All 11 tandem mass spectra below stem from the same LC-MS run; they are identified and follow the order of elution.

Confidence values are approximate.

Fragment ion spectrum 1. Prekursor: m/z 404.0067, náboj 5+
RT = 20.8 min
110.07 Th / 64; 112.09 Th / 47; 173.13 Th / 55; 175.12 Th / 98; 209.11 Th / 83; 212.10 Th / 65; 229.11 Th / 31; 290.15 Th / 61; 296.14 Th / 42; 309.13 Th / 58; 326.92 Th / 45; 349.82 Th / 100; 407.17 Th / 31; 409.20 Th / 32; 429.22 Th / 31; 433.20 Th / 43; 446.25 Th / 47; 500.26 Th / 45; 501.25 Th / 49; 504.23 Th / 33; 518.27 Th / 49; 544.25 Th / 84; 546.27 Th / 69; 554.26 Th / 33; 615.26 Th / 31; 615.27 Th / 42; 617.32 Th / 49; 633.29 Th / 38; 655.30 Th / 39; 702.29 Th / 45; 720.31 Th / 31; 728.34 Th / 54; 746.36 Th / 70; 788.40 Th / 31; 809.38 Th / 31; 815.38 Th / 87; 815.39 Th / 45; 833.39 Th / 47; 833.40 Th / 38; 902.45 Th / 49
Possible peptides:
1. ISHAHAESLAPNNLDRDR | 99%
Ions assigned:
110.07 Th / 64 imm. H; 112.09 Th / 47 imm. R-NH3; 173.13 Th / 55 a2; 175.12 Th / 98 y1; 209.11 Th / 83 int HA; 212.10 Th / 65 int PN; 229.11 Th / 31 ?; 290.15 Th / 61 y2; 296.14 Th / 42 ?; 309.13 Th / 58 ?; 326.92 Th / 45 ?; 349.82 Th / 100 ?; 407.17 Th / 31 ?; 409.20 Th / 32 ?; 429.22 Th / 31 y3-NH3; 433.20 Th / 43 int SHAH; 446.25 Th / 47 y3; 500.26 Th / 45 y8^2; 501.25 Th / 49 ?; 504.23 Th / 33 ?; 518.27 Th / 49 ?; 544.25 Th / 84 y4-NH3; 546.27 Th / 69 b5; 554.26 Th / 33 int PNNLD; 615.26 Th / 31 ?; 615.27 Th / 42 ?; 617.32 Th / 49 b6; 633.29 Th / 38 ?; 655.30 Th / 39 ?; 702.29 Th / 45 ?; 720.31 Th / 31 ?; 728.34 Th / 54 b7-H2O; 746.36 Th / 70 b7; 788.40 Th / 31 y6; 809.38 Th / 31 ?; 815.38 Th / 87 b8-H2O; 815.39 Th / 45 ?; 833.39 Th / 47 b8; 833.40 Th / 38 ?; 902.45 Th / 49 y7

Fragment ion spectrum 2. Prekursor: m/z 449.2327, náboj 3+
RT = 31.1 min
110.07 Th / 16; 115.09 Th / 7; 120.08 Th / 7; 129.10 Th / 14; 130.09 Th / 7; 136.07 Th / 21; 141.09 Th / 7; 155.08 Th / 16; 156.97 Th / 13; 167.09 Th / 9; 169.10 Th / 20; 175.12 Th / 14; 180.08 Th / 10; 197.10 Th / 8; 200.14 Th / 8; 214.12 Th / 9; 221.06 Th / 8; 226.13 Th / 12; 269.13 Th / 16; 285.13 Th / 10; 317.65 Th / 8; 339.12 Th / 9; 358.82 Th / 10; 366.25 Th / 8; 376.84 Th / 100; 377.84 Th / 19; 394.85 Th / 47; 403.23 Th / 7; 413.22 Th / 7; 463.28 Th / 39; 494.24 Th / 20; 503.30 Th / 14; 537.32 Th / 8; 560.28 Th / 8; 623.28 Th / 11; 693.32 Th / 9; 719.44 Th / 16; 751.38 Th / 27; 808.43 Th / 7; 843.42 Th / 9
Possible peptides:
1. VNPGNIKEFDGR | 90%
Ions assigned:
110.07 Th / 16 ?; 115.09 Th / 7 ?; 120.08 Th / 7 imm. F; 129.10 Th / 14 ?; 130.09 Th / 7 ?; 136.07 Th / 21 ?; 141.09 Th / 7 ?; 155.08 Th / 16 ?; 156.97 Th / 13 ?; 167.09 Th / 9 ?; 169.10 Th / 20 ?; 175.12 Th / 14 y1; 180.08 Th / 10 ?; 197.10 Th / 8 ?; 200.14 Th / 8 ?; 214.12 Th / 9 b2; 221.06 Th / 8 ?; 226.13 Th / 12 ?; 269.13 Th / 16 ?; 285.13 Th / 10 ?; 317.65 Th / 8 ?; 339.12 Th / 9 ?; 358.82 Th / 10 ?; 366.25 Th / 8 ?; 376.84 Th / 100 ?; 377.84 Th / 19 ?; 394.85 Th / 47 ?; 403.23 Th / 7 ?; 413.22 Th / 7 ?; 463.28 Th / 39 ?; 494.24 Th / 20 y4; 503.30 Th / 14 ?; 537.32 Th / 8 ?; 560.28 Th / 8 ?; 623.28 Th / 11 y5; 693.32 Th / 9 ?; 719.44 Th / 16 ?; 751.38 Th / 27 y6; 808.43 Th / 7 ?; 843.42 Th / 9 ?

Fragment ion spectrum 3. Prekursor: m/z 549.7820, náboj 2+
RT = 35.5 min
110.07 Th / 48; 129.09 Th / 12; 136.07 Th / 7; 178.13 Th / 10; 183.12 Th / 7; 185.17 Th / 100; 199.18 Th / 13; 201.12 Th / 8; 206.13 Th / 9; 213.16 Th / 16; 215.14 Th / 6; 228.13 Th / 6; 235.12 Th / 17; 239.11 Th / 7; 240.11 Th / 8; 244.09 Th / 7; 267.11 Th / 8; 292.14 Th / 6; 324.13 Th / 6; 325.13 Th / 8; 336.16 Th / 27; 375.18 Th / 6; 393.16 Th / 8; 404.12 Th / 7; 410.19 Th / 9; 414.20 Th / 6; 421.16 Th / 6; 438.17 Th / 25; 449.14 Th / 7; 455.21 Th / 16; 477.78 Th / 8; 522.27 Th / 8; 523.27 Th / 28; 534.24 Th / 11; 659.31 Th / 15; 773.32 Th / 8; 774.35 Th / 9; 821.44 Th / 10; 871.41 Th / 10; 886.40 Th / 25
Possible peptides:
1. VILNGEHPGY | 90%
Ions assigned:
110.07 Th / 48 imm. H; 129.09 Th / 12 ?; 136.07 Th / 7 ?; 178.13 Th / 10 ?; 183.12 Th / 7 ?; 185.17 Th / 100 a2; 199.18 Th / 13 ?; 201.12 Th / 8 ?; 206.13 Th / 9 ?; 213.16 Th / 16 b2; 215.14 Th / 6 ?; 228.13 Th / 6 ?; 235.12 Th / 17 int HP; 239.11 Th / 7 y2; 240.11 Th / 8 ?; 244.09 Th / 7 ?; 267.11 Th / 8 ?; 292.14 Th / 6 int HPG; 324.13 Th / 6 int GEH; 325.13 Th / 8 ?; 336.16 Th / 27 y3; 375.18 Th / 6 ?; 393.16 Th / 8 ?; 404.12 Th / 7 ?; 410.19 Th / 9 ?; 414.20 Th / 6 int LNGE; 421.16 Th / 6 ?; 438.17 Th / 25 int NGEH; 449.14 Th / 7 ?; 455.21 Th / 16 y4-H2O; 477.78 Th / 8 ?; 522.27 Th / 8 ?; 523.27 Th / 28 ?; 534.24 Th / 11 ?; 659.31 Th / 15 ?; 773.32 Th / 8 y7; 774.35 Th / 9 ?; 821.44 Th / 10 ?; 871.41 Th / 10 ?; 886.40 Th / 25 y8

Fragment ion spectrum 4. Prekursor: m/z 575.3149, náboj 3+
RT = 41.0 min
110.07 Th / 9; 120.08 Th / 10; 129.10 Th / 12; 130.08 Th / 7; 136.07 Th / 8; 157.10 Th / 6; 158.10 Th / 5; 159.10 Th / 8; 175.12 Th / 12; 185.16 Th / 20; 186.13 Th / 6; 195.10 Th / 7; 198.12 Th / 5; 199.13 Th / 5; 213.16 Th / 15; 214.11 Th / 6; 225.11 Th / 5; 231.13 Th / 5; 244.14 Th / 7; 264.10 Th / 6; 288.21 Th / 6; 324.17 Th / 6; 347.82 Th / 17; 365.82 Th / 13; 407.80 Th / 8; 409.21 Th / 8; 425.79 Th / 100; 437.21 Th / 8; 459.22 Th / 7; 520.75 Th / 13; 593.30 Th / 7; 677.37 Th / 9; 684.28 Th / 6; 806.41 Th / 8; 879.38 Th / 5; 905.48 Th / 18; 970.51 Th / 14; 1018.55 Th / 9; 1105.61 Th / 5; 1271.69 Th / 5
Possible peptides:
1. IGVLADHLVEGSKETR | 90%
Ions assigned:
110.07 Th / 9 imm. H; 120.08 Th / 10 ?; 129.10 Th / 12 ?; 130.08 Th / 7 ?; 136.07 Th / 8 ?; 157.10 Th / 6 ?; 158.10 Th / 5 y1-NH3; 159.10 Th / 8 ?; 175.12 Th / 12 y1; 185.16 Th / 20 ?; 186.13 Th / 6 ?; 195.10 Th / 7 ?; 198.12 Th / 5 ?; 199.13 Th / 5 ?; 213.16 Th / 15 ?; 214.11 Th / 6 ?; 225.11 Th / 5 ?; 231.13 Th / 5 ?; 244.14 Th / 7 ?; 264.10 Th / 6 ?; 288.21 Th / 6 ?; 324.17 Th / 6 ?; 347.82 Th / 17 ?; 365.82 Th / 13 ?; 407.80 Th / 8 ?; 409.21 Th / 8 ?; 425.79 Th / 100 ?; 437.21 Th / 8 ?; 459.22 Th / 7 ?; 520.75 Th / 13 ?; 593.30 Th / 7 ?; 677.37 Th / 9 y6; 684.28 Th / 6 ?; 806.41 Th / 8 y7; 879.38 Th / 5 ?; 905.48 Th / 18 y8; 970.51 Th / 14 ?; 1018.55 Th / 9 ?; 1105.61 Th / 5 ?; 1271.69 Th / 5 ?

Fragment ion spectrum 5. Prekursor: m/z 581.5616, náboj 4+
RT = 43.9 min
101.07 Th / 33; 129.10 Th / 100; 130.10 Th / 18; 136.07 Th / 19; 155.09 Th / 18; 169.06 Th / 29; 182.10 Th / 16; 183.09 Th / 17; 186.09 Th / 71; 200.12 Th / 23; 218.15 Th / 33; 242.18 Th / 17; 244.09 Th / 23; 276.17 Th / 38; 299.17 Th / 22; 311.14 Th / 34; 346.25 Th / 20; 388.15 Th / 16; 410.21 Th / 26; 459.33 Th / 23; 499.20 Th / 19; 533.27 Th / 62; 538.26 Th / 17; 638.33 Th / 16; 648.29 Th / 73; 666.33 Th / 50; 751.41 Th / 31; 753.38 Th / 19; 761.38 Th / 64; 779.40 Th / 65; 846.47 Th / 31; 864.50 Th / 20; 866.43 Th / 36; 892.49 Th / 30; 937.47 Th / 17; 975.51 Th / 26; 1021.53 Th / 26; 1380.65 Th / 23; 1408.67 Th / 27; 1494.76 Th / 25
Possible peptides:
1. IGQASPEDRPALLEGSNELKAK | 90%
Ions assigned:
101.07 Th / 33 imm. Q; 129.10 Th / 100 y1-H2O; 130.10 Th / 18 ?; 136.07 Th / 19 ?; 155.09 Th / 18 ?; 169.06 Th / 29 ?; 182.10 Th / 16 ?; 183.09 Th / 17 ?; 186.09 Th / 71 ?; 200.12 Th / 23 ?; 218.15 Th / 33 y2; 242.18 Th / 17 ?; 244.09 Th / 23 ?; 276.17 Th / 38 ?; 299.17 Th / 22 b3; 311.14 Th / 34 ?; 346.25 Th / 20 y3; 388.15 Th / 16 ?; 410.21 Th / 26 ?; 459.33 Th / 23 y4; 499.20 Th / 19 ?; 533.27 Th / 62 ?; 538.26 Th / 17 ?; 638.33 Th / 16 ?; 648.29 Th / 73 ?; 666.33 Th / 50 ?; 751.41 Th / 31 ?; 753.38 Th / 19 ?; 761.38 Th / 64 ?; 779.40 Th / 65 ?; 846.47 Th / 31 y8; 864.50 Th / 20 ?; 866.43 Th / 36 ?; 892.49 Th / 30 ?; 937.47 Th / 17 ?; 975.51 Th / 26 y9; 1021.53 Th / 26 ?; 1380.65 Th / 23 ?; 1408.67 Th / 27 ?; 1494.76 Th / 25 ?

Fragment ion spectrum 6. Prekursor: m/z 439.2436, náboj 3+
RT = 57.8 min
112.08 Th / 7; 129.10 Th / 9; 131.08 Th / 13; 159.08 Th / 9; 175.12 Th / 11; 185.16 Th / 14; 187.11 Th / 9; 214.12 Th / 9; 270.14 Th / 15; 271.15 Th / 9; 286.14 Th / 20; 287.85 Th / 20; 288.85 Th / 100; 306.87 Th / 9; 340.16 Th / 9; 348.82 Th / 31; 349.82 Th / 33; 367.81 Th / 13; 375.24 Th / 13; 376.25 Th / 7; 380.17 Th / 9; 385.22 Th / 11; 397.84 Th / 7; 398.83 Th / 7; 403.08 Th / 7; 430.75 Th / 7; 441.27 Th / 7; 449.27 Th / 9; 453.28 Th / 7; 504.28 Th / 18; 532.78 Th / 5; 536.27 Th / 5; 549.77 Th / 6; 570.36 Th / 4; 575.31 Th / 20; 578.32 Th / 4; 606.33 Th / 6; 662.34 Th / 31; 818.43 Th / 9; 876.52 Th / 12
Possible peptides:
1. VGEVLGVSAESLR | 99%
Ions assigned:
112.08 Th / 7 ?; 129.10 Th / 9 a2; 131.08 Th / 13 ?; 159.08 Th / 9 ?; 175.12 Th / 11 ?; 185.16 Th / 14 ?; 187.11 Th / 9 ?; 214.12 Th / 9 ?; 270.14 Th / 15 ?; 271.15 Th / 9 ?; 286.14 Th / 20 b3; 287.85 Th / 20 ?; 288.85 Th / 100 ?; 306.87 Th / 9 ?; 340.16 Th / 9 ?; 348.82 Th / 31 ?; 349.82 Th / 33 ?; 367.81 Th / 13 ?; 375.24 Th / 13 y3; 376.25 Th / 7 ?; 380.17 Th / 9 ?; 385.22 Th / 11 b4; 397.84 Th / 7 ?; 398.83 Th / 7 ?; 403.08 Th / 7 ?; 430.75 Th / 7 ?; 441.27 Th / 7 ?; 449.27 Th / 9 ?; 453.28 Th / 7 ?; 504.28 Th / 18 y4; 532.78 Th / 5 ?; 536.27 Th / 5 ?; 549.77 Th / 6 ?; 570.36 Th / 4 ?; 575.31 Th / 20 y5; 578.32 Th / 4 ?; 606.33 Th / 6 ?; 662.34 Th / 31 y6; 818.43 Th / 9 y8; 876.52 Th / 12 ?

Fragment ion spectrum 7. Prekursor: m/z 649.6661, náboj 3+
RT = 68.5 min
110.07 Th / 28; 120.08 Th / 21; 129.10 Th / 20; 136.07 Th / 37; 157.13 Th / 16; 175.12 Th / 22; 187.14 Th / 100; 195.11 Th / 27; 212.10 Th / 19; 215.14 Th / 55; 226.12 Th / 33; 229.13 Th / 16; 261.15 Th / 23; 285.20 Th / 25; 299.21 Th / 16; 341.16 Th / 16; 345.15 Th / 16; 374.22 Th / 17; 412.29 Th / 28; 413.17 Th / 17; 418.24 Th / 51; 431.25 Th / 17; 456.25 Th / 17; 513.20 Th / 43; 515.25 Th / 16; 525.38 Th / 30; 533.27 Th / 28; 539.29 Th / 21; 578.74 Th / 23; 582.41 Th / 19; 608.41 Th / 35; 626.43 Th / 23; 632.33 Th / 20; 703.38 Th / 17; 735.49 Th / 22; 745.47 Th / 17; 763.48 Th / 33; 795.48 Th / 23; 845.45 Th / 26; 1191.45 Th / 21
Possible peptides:
1. TLLYPQDGDVAAAVDTAAR | 90%
Ions assigned:
110.07 Th / 28 ?; 120.08 Th / 21 ?; 129.10 Th / 20 ?; 136.07 Th / 37 imm. Y; 157.13 Th / 16 ?; 175.12 Th / 22 y1; 187.14 Th / 100 a2; 195.11 Th / 27 ?; 212.10 Th / 19 ?; 215.14 Th / 55 ?; 226.12 Th / 33 ?; 229.13 Th / 16 y2-NH3; 261.15 Th / 23 ?; 285.20 Th / 25 ?; 299.21 Th / 16 ?; 341.16 Th / 16 ?; 345.15 Th / 16 ?; 374.22 Th / 17 ?; 412.29 Th / 28 ?; 413.17 Th / 17 ?; 418.24 Th / 51 y4; 431.25 Th / 17 ?; 456.25 Th / 17 ?; 513.20 Th / 43 int PQDGD; 515.25 Th / 16 y5-H2O; 525.38 Th / 30 ?; 533.27 Th / 28 y5; 539.29 Th / 21 ?; 578.74 Th / 23 ?; 582.41 Th / 19 ?; 608.41 Th / 35 ?; 626.43 Th / 23 ?; 632.33 Th / 20 y6; 703.38 Th / 17 y7; 735.49 Th / 22 ?; 745.47 Th / 17 ?; 763.48 Th / 33 ?; 795.48 Th / 23 ?; 845.45 Th / 26 y9; 1191.45 Th / 21 ?

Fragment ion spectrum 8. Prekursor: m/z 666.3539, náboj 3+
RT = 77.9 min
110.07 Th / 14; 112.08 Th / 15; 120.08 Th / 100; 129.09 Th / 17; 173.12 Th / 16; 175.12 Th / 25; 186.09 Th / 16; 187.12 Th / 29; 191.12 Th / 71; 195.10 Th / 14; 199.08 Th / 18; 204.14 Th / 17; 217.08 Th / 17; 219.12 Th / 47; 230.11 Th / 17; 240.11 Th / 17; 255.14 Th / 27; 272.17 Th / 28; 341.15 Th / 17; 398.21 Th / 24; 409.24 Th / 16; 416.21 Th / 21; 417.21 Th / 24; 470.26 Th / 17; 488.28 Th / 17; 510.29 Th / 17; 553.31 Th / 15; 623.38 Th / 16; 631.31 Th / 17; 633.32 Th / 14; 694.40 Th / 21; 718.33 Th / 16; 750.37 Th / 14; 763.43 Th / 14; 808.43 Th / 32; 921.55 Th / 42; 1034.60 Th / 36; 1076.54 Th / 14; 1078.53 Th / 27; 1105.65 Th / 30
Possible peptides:
1. AFVSEEQTALLNAITHPR | 90%
Ions assigned:
110.07 Th / 14 imm. H; 112.08 Th / 15 ?; 120.08 Th / 100 imm. F; 129.09 Th / 17 ?; 173.12 Th / 16 ?; 175.12 Th / 25 y1; 186.09 Th / 16 int NA; 187.12 Th / 29 ?; 191.12 Th / 71 a2; 195.10 Th / 14 ?; 199.08 Th / 18 ?; 204.14 Th / 17 ?; 217.08 Th / 17 int SE; 219.12 Th / 47 b2; 230.11 Th / 17 ?; 240.11 Th / 17 ?; 255.14 Th / 27 ?; 272.17 Th / 28 y2; 341.15 Th / 17 ?; 398.21 Th / 24 ?; 409.24 Th / 16 ?; 416.21 Th / 21 ?; 417.21 Th / 24 ?; 470.26 Th / 17 ?; 488.28 Th / 17 ?; 510.29 Th / 17 ?; 553.31 Th / 15 ?; 623.38 Th / 16 ?; 631.31 Th / 17 ?; 633.32 Th / 14 ?; 694.40 Th / 21 y6; 718.33 Th / 16 ?; 750.37 Th / 14 ?; 763.43 Th / 14 ?; 808.43 Th / 32 y7; 921.55 Th / 42 ?; 1034.60 Th / 36 y9; 1076.54 Th / 14 b10; 1078.53 Th / 27 ?; 1105.65 Th / 30 y10

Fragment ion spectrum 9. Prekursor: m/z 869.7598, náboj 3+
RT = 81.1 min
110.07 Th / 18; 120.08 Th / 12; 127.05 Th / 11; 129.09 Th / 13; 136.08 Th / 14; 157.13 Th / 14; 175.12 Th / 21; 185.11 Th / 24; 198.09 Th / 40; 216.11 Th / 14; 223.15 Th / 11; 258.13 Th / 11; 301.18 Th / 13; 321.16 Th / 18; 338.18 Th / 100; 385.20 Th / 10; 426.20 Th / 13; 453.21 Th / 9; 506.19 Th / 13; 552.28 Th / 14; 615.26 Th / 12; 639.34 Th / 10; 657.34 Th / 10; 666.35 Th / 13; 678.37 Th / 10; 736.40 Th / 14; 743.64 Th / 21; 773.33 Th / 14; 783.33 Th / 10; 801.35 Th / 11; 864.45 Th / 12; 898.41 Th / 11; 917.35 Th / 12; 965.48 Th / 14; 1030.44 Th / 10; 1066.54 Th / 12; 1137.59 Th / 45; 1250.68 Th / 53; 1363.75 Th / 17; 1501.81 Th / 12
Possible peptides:
1. GSALDSAFNEDHILATTQAIVDYR | 90%
Ions assigned:
110.07 Th / 18 imm. H; 120.08 Th / 12 imm. F; 127.05 Th / 11 b2-H2O; 129.09 Th / 13 ?; 136.08 Th / 14 imm. Y; 157.13 Th / 14 ?; 175.12 Th / 21 y1; 185.11 Th / 24 ?; 198.09 Th / 40 b3-H2O; 216.11 Th / 14 ?; 223.15 Th / 11 ?; 258.13 Th / 11 ?; 301.18 Th / 13 ?; 321.16 Th / 18 y2-NH3; 338.18 Th / 100 y2; 385.20 Th / 10 ?; 426.20 Th / 13 b5-H2O; 453.21 Th / 9 y3; 506.19 Th / 13 ?; 552.28 Th / 14 y4; 615.26 Th / 12 ?; 639.34 Th / 10 ?; 657.34 Th / 10 ?; 666.35 Th / 13 ?; 678.37 Th / 10 ?; 736.40 Th / 14 y6; 743.64 Th / 21 ?; 773.33 Th / 14 ?; 783.33 Th / 10 ?; 801.35 Th / 11 ?; 864.45 Th / 12 y7; 898.41 Th / 11 ?; 917.35 Th / 12 ?; 965.48 Th / 14 ?; 1030.44 Th / 10 ?; 1066.54 Th / 12 y9; 1137.59 Th / 45 y10; 1250.68 Th / 53 y11; 1363.75 Th / 17 y12; 1501.81 Th / 12 ?

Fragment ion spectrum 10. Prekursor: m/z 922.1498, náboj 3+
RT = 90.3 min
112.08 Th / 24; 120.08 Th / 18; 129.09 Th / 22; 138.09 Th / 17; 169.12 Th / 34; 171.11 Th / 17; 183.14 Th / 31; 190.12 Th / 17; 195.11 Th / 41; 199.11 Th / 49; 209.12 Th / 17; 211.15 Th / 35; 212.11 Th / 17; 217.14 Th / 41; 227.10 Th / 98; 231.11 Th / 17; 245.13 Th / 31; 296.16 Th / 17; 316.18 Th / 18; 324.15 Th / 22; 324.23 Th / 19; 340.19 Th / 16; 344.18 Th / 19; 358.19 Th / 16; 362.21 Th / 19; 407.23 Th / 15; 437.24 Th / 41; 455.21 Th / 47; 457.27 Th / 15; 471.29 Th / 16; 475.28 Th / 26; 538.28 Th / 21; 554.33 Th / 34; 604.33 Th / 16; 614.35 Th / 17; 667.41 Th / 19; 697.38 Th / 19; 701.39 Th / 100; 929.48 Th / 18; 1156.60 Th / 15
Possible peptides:
1. LMAPEPILFTLANPTPEIDPELSQK | 90%
Ions assigned:
112.08 Th / 24 ?; 120.08 Th / 18 imm. F; 129.09 Th / 22 ?; 138.09 Th / 17 ?; 169.12 Th / 34 ?; 171.11 Th / 17 ?; 183.14 Th / 31 ?; 190.12 Th / 17 ?; 195.11 Th / 41 ?; 199.11 Th / 49 ?; 209.12 Th / 17 ?; 211.15 Th / 35 ?; 212.11 Th / 17 ?; 217.14 Th / 41 a2; 227.10 Th / 98 ?; 231.11 Th / 17 ?; 245.13 Th / 31 b2; 296.16 Th / 17 ?; 316.18 Th / 18 ?; 324.15 Th / 22 ?; 324.23 Th / 19 ?; 340.19 Th / 16 ?; 344.18 Th / 19 ?; 358.19 Th / 16 ?; 362.21 Th / 19 y3; 407.23 Th / 15 ?; 437.24 Th / 41 ?; 455.21 Th / 47 int PEID; 457.27 Th / 15 y4-H2O; 471.29 Th / 16 ?; 475.28 Th / 26 y4; 538.28 Th / 21 ?; 554.33 Th / 34 ?; 604.33 Th / 16 y5; 614.35 Th / 17 ?; 667.41 Th / 19 ?; 697.38 Th / 19 ?; 701.39 Th / 100 y6; 929.48 Th / 18 y8; 1156.60 Th / 15 ?

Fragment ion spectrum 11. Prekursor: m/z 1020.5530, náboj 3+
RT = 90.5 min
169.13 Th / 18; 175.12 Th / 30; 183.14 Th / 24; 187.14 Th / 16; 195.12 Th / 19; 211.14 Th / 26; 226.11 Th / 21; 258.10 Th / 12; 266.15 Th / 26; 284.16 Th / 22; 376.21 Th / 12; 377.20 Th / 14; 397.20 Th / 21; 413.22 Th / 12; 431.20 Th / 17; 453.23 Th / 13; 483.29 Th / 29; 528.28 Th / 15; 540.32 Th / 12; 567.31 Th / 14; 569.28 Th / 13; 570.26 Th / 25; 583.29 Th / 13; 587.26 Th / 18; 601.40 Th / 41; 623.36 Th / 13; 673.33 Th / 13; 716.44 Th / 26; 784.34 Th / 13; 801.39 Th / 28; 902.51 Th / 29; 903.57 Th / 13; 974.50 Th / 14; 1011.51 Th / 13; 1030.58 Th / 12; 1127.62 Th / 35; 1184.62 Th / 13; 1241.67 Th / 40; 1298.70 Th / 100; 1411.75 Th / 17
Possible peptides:
1. TISQENQPIIQPVSLIGGGPGAWDLITVR | 90%
Ions assigned:
169.13 Th / 18 ?; 175.12 Th / 30 y1; 183.14 Th / 24 ?; 187.14 Th / 16 ?; 195.12 Th / 19 ?; 211.14 Th / 26 int PI; 226.11 Th / 21 ?; 258.10 Th / 12 ?; 266.15 Th / 26 ?; 284.16 Th / 22 b3-H2O; 376.21 Th / 12 ?; 377.20 Th / 14 ?; 397.20 Th / 21 ?; 413.22 Th / 12 ?; 431.20 Th / 17 ?; 453.23 Th / 13 ?; 483.29 Th / 29 ?; 528.28 Th / 15 int WDLI; 540.32 Th / 12 ?; 567.31 Th / 14 ?; 569.28 Th / 13 ?; 570.26 Th / 25 ?; 583.29 Th / 13 ?; 587.26 Th / 18 ?; 601.40 Th / 41 y5; 623.36 Th / 13 ?; 673.33 Th / 13 ?; 716.44 Th / 26 y6; 784.34 Th / 13 b7-NH3; 801.39 Th / 28 b7; 902.51 Th / 29 y7; 903.57 Th / 13 ?; 974.50 Th / 14 ?; 1011.51 Th / 13 b9; 1030.58 Th / 12 y9; 1127.62 Th / 35 y10; 1184.62 Th / 13 y11; 1241.67 Th / 40 y12; 1298.70 Th / 100 y13; 1411.75 Th / 17 y14

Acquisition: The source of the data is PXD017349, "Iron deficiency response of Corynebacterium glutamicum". The sample was prepared from Corynebacterium glutamicum ATCC 13032. Cells disrupted by bead beating; soluble proteins digested in solution with trypsin; ultrafiltered through a 10 kDa filter; nanoLC-MS/MS shotgun (DDA) and SWATH-MS on a TripleTOF 6600. Experimental condition: strain: ATCC 13032; genotype: wild type; material: cells; medium: glucose minimal medium; time: late exponential phase; treatment: regular iron; dose: 36 µM iron. The enzyme used for digestion was trypsin. These spectra were measured on TripleTOF 6600.